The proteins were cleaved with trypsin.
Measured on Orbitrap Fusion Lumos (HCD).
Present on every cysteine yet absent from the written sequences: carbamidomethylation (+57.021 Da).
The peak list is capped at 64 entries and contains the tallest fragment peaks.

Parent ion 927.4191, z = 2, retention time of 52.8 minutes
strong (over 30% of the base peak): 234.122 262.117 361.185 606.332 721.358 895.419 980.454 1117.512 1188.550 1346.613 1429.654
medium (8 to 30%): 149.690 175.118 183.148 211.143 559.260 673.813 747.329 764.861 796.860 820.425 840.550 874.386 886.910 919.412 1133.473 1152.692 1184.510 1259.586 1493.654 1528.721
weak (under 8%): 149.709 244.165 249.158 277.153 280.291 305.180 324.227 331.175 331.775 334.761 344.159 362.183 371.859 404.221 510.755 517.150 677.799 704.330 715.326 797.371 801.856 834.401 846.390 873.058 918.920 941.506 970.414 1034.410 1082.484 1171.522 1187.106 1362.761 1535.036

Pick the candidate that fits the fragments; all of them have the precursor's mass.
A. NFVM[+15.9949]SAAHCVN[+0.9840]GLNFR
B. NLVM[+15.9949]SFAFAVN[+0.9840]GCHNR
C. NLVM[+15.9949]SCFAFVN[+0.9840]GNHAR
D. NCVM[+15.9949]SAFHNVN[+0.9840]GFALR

Answer: A, NFVM[+15.9949]SAAHCVN[+0.9840]GLNFR.

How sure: almost certain, 99%
Matched peaks: y1 = 175.118, y5 = 606.332, y6 = 721.358, y7 = 820.425, y8 = 980.454, y9 = 1117.512, y9^2 = 559.260, y10 = 1188.550, y11 = 1259.586, y12 = 1346.613, y12^2 = 673.813, y13 = 1493.654, y13^2 = 747.329, y14^2 = 796.860, b2 = 262.117, b3 = 361.185, b8 = 874.386, b9 = 1034.410, b10 = 1133.473, y6-NH3 = 704.330, y10-NH3 = 1171.522, y13-CH4SO = 1429.654, y13-CH4SO^2 = 715.326, y14-CH4SO = 1528.721, y14-CH4SO^2 = 764.861, b3-NH3 = 344.159, b9-CH4SO = 970.414, b11-CH4SO = 1184.510, a2 = 234.122, a8 = 846.390, prec-CH4SO^2 = 895.419